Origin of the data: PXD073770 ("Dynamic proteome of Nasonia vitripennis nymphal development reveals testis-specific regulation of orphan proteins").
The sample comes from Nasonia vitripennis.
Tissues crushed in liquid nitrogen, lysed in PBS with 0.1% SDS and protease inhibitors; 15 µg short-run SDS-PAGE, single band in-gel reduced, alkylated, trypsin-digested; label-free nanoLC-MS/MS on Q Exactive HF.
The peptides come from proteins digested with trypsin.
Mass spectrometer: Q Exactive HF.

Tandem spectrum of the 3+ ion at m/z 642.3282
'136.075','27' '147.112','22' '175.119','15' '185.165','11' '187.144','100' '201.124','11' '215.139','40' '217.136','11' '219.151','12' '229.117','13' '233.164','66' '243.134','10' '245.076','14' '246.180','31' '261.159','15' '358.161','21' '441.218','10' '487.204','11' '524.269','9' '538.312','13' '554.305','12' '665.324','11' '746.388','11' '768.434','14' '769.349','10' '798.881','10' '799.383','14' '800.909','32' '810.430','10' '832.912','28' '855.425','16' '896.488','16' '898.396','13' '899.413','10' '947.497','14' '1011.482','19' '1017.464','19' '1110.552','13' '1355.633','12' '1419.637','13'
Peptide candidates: {"FLADRPFFFM(+15.99)IYDVK": 0.80, "TLIDELEVIEGM(+15.99)KFDR selected as M+1": 0.05, "none of these": 0.15}
Assignments for the first candidate: y1 +K 147.112, y2 +V 246.180, y4 +YD 524.269, y13++ 832.912, b2 +FL 261.159, y13-CH4SO++ 800.909, a2 233.164, internal-PFFFM(+15.99)I 799.383, imm. Y 136.075